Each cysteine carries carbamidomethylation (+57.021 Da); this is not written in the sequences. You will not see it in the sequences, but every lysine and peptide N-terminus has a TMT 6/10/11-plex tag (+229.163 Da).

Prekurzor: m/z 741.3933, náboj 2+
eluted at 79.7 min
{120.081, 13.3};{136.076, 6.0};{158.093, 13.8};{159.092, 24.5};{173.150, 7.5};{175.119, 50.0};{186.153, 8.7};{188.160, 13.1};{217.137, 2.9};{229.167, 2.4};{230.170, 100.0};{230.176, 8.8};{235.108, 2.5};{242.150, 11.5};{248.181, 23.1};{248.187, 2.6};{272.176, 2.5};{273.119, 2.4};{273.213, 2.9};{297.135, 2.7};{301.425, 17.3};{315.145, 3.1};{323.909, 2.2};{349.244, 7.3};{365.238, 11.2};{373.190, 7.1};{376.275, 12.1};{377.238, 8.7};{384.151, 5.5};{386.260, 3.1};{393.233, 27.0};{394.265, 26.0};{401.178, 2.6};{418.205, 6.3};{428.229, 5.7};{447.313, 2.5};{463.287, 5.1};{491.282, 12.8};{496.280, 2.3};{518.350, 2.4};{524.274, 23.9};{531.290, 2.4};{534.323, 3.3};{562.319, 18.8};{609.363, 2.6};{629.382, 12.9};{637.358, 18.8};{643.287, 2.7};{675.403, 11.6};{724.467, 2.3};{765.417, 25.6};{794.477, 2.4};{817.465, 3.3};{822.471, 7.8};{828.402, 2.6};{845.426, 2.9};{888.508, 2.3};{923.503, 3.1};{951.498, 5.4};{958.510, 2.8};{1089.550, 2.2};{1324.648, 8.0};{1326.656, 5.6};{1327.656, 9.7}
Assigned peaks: {"175.119": "y_1 +R", "418.205": "y_3 +QD", "531.290": "y_4 +I", "845.426": "y_6 +QW", "958.510": "y_7 +I", "1089.550": "y_8 +M", "393.233": "b_1 +Y", "524.274": "b_2 +M", "637.358": "b_3 +I", "765.417": "b_4 +Q", "951.498": "b_5 +W", "158.093": "y_1-NH3", "273.119": "y_2-NH3", "401.178": "y_3-NH3", "828.402": "y_6-NH3", "365.238": "a_1", "496.280": "a_2", "609.363": "a_3", "923.503": "a_5", "373.190": "int(MIQ)", "428.229": "int(IQW)", "136.076": "immonium Y", "159.092": "immonium W", "230.170": "tag ion"}
Putative peptide: YMIQWIQDR [high, 99%]
Modified residues: only the fixed ones | Backbone bonds with an ion: 7 of 8 | From protein: Glycerophosphocholine cholinephosphodiesterase ENPP6 (Enpp6, Q8BGN3) | Protein's organism: Mus musculus | Observed mass: 1480.772 Da | Residues whose order the peaks leave open: Q7-D8

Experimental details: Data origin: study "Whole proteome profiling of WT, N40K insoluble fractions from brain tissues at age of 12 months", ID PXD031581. Sample organism: Mus musculus. Peptides were generated by digestion with trypsin. Acquisition details: instrument Q Exactive HF, fragmentation HCD.